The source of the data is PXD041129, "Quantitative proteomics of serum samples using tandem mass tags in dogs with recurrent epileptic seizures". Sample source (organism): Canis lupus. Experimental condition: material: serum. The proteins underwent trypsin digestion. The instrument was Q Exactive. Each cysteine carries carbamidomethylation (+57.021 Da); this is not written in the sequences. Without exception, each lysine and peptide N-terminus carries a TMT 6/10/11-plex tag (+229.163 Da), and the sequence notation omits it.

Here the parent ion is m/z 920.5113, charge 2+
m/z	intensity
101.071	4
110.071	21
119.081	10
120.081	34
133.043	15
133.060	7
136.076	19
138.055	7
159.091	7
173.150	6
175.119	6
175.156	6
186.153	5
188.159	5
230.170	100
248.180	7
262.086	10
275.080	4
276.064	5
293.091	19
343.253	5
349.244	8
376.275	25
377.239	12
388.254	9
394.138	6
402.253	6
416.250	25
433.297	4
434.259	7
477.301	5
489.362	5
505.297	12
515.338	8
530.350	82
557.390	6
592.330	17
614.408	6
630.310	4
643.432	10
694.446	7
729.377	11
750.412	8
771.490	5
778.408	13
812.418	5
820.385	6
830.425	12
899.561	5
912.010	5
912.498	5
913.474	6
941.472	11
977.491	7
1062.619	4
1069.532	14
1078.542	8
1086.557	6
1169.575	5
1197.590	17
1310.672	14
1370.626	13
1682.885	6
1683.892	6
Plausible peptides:
1. FGASWYQQLPGK 99%
Chemical formula: C82[13C]8H132N18[15N]2O21
Error: -0.2 ppm
Intensity explained: 61%
Cleavages seen: 11 of 11
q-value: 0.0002
Measured neutral mass: 1839.008 Da
Stretches of unproven order: none
Fragment annotation: 376.275 [y(1)], 433.297 [y(2)], 530.350 [y(3)], 643.432 [y(4)], 771.490 [y(5)], 1062.619 [y(7)], 377.239 [b(1)], 434.259 [b(2)], 505.297 [b(3)], 592.330 [b(4)], 778.408 [b(5)], 941.472 [b(6)], 1069.532 [b(7)], 1197.590 [b(8)], 1310.672 [b(9)], 416.250 [b(2)-H2O], 349.244 [a(1)], 477.301 [a(3)], 750.412 [a(5)], 913.474 [a(6)], 101.071 [Q immonium], 120.081 [F immonium], 136.076 [Y immonium], 159.091 [W immonium], 230.170 [intact tag]